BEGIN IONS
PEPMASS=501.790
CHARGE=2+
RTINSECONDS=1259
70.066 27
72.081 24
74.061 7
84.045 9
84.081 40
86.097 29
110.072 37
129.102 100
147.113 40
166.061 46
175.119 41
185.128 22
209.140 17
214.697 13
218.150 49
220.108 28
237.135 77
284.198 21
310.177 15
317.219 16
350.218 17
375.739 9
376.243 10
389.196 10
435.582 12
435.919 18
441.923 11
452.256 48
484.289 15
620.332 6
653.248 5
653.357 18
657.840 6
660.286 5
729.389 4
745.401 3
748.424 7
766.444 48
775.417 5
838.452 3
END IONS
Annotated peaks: y1 +K (147.113), y2 +Y (310.177), y5 +SQK (653.357), y6 +L (766.444), y7^2 +H (452.256), b2 +VH (237.135), b3 +L (350.218), y1-18 (129.102), y6-18 (748.424), b7-18 (838.452), a2 (209.140), immonium V (72.081), immonium Q-17 (84.045), immonium K-17 (84.081), immonium L/I (86.097), immonium H (110.072)
Shortlist:
* VHLSQKYK, 99%
PTMs: none
Chemical formula: C46H75N13O12
Intensity explained: 58%
Bonds covered: 5 of 7
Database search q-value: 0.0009
Observed mass: 1001.565 Da
Order taken from the database: S4-K6

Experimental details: The sample analysed here came from Mus musculus. Experimental condition: material: nuclear extract; extract: GFP-trap immunoprecipitate. The digestion used trypsin. Data were collected with HCD fragmentation on Q Exactive HF-X.